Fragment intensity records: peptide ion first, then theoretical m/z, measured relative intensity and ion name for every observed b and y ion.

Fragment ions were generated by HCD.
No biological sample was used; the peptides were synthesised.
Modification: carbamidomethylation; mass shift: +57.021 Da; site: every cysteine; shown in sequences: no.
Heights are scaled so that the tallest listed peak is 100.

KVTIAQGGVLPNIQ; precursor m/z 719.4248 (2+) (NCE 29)
<147.076, 34> y1
<228.171, 1> b2
<260.160, 25> y2
<329.218, 2> b3
<374.203, 2> y3
<427.758, 1> b9++
<442.302, 6> b4
<471.256, 77> y4
<484.300, 2> b10++
<513.340, 5> b5
<532.827, 2> b11++
<584.340, 12> y5
<589.848, 5> b12++
<641.398, 6> b6
<646.390, 9> b13++
<698.420, 2> b7
<740.430, 3> y7
<755.441, 5> b8
<797.452, 1> y8
<854.509, 32> b9
<967.594, 100> b10
<996.547, 1> y10
<1064.646, 2> b11
<1178.689, 31> b12
<1291.773, 14> b13

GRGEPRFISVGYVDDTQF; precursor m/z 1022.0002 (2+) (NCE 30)
<214.130, 6> b2
<271.151, 2> b3
<294.145, 4> y2
<395.193, 1> y3
<400.194, 49> b4
<653.348, 3> b6
<660.346, 4> b12++
<709.881, 4> b13++
<724.315, 1> y6
<767.394, 72> b14++
<824.908, 100> b15++
<875.431, 5> b16++
<939.461, 9> b17++
<944.400, 2> y8
<1643.806, 10> y14

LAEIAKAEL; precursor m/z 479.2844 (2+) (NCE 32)
<132.102, 30> y1
<185.128, 100> b2
<314.171, 52> b3
<332.182, 6> y3
<422.742, 4> y8++
<460.277, 44> y4
<531.314, 75> y5
<626.387, 4> b6
<644.398, 36> y6
<697.424, 5> b7
<773.440, 41> y7
<826.467, 11> b8
<844.477, 27> y8

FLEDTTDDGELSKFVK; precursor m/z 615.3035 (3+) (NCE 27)
<147.113, 6> y1
<246.181, 2> y2
<261.160, 22> b2
<390.202, 3> b3
<393.250, 4> y3
<454.266, 2> y8++
<511.779, 3> y9++
<521.345, 1> y4
<569.293, 4> y10++
<608.377, 4> y5
<619.817, 8> y11++
<670.341, 14> y12++
<721.461, 4> y6
<727.854, 28> y13++
<792.375, 100> y14++
<848.917, 20> y15++
<907.525, 7> y8
<1022.552, 4> y9
<1137.579, 5> y10
<1238.626, 2> y11

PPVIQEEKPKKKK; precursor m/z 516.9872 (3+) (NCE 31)
<147.113, 16> y1
<275.208, 9> y2
<294.181, 5> b3
<314.729, 4> y5++
<378.776, 23> y6++
<407.265, 6> b4
<443.298, 7> y7++
<535.324, 5> b5
<571.848, 5> y9++
<573.830, 5> b10++
<628.390, 16> y10++
<628.450, 8> y5
<637.877, 16> b11++
<664.366, 15> b6
<677.924, 21> y11++
<701.924, 30> b12++
<726.451, 100> y12++
<756.545, 10> y6
<793.409, 21> b7

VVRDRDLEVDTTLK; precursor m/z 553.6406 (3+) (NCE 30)
<147.113, 57> y1
<260.197, 21> y2
<313.690, 4> b5++
<355.245, 2> b3
<361.245, 3> y3
<371.204, 34> b6++
<462.292, 25> y4
<470.272, 7> b4
<492.267, 12> b8++
<541.801, 9> b9++
<577.319, 5> y5
<595.325, 6> y10++
<599.315, 100> b10++
<649.839, 27> b11++
<676.388, 7> y6
<700.362, 86> b12++
<741.400, 4> b6
<756.904, 63> b13++
<805.430, 3> y7
<918.514, 7> y8

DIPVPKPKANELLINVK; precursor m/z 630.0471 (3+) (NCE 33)
<147.113, 9> y1
<229.118, 9> b2
<246.181, 6> y2
<326.171, 7> b3
<360.224, 9> y3
<473.308, 7> y4
<571.351, 3> y10++
<586.392, 7> y5
<619.877, 74> y11++
<683.924, 10> y12++
<699.476, 5> y6
<708.417, 1> b13++
<732.451, 100> y13++
<781.985, 7> y14++
<828.519, 3> y7
<830.511, 26> y15++
<942.562, 5> y8
<1013.599, 8> y9
<1141.694, 2> y10
<1238.747, 28> y11
<1463.894, 3> y13

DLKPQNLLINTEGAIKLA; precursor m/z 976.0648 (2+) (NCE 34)
<203.139, 12> y2
<229.118, 21> b2
<331.234, 100> y3
<357.213, 12> b3
<444.318, 14> y4
<572.377, 18> y6
<582.325, 17> b5
<625.859, 9> b11++
<696.367, 8> b6
<718.891, 14> b13++
<754.409, 8> b14++
<797.962, 42> y15++
<802.467, 18> y8
<809.452, 14> b7
<862.009, 30> y16++
<916.510, 26> y9
<918.551, 23> y17++
<922.536, 32> b8
<931.541, 47> b17++
<1029.594, 21> y10
<1035.620, 29> b9
<1149.663, 11> b10
<1379.753, 8> b12
<1507.812, 15> b14
<1594.916, 32> y15

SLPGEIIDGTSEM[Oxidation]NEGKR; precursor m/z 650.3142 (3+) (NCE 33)
<175.119, 70> y1
<201.123, 63> b2
<360.235, 39> y3
<375.682, 26> y6++
<483.719, 31> y8++
<489.278, 26> y4
<562.754, 67> y10++
<603.321, 48> y5
<620.267, 98> y11++
<676.809, 100> y12++
<733.351, 54> y13++
<750.356, 35> y6
<797.872, 28> y14++
<826.383, 87> y15++
<874.910, 89> y16++
<879.399, 15> y7
<966.431, 43> y8
<1124.500, 57> y10
<1239.527, 74> y11
<1352.611, 26> y12